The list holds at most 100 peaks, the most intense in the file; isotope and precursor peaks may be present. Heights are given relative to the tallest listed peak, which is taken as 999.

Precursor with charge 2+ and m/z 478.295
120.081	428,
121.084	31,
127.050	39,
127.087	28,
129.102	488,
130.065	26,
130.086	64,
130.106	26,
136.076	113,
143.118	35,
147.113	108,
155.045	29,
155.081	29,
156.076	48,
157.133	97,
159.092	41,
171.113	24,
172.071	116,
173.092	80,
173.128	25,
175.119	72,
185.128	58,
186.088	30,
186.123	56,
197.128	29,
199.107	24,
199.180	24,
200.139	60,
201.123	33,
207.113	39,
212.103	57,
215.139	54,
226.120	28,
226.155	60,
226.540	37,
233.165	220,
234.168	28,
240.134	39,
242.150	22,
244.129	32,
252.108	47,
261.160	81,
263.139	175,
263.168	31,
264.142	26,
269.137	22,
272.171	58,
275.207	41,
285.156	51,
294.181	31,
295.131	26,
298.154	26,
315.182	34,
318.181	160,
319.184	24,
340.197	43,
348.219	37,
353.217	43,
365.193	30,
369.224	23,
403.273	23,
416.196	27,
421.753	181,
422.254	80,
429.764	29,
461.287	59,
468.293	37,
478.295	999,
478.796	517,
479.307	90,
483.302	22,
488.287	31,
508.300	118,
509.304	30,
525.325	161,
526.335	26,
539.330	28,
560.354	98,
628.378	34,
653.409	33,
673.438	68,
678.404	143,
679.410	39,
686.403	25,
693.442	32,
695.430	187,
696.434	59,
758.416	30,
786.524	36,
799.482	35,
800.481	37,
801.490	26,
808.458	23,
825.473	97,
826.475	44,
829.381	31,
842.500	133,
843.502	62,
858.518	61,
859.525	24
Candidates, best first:
1. IFGLPRPR | 0.98
PTMs: none | Bond coverage: 6 of 7 | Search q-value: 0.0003 | From protein: ABC-type dipeptide transport system, periplasmic component (Ferpe_0409, H9UAK6) | Protein's organism: Fervidobacterium pennivorans | Cleavage: one end was not made by the enzyme
Fragment ions:
precursor 2+ 478.295
precursor 2+ isotope 478.796
Imm-F 120.081
a2 233.165
y6 695.430
y7 2+ 421.753
y4 525.325
b3 318.181
y6-NH3 678.404
y7 842.500
y4-NH3 508.300
y7-NH3 825.473
b2 261.160
y7 2+ isotope 422.254
y1 175.119
y7 isotope 843.502
y6 isotope 696.434
y2 272.171
y7-NH3 isotope 826.475
y6-NH3 isotope 679.410
y6 2+ 348.219
y4 2+ 263.168
Imm-F isotope 121.084
y4-NH3 isotope 509.304
a2 isotope 234.168
b3 isotope 319.184

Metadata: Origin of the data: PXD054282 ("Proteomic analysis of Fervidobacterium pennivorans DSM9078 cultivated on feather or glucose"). Sample from Fervidobacterium pennivorans DSM 9078. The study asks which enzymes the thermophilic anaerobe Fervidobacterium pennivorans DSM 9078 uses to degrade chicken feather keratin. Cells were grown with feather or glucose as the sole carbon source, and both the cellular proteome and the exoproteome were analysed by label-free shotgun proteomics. Conditions of this sample: strain: DSM 9078; genome: CP003260. The digest was prepared with trypsin. Instrument used: Orbitrap Exploris 480.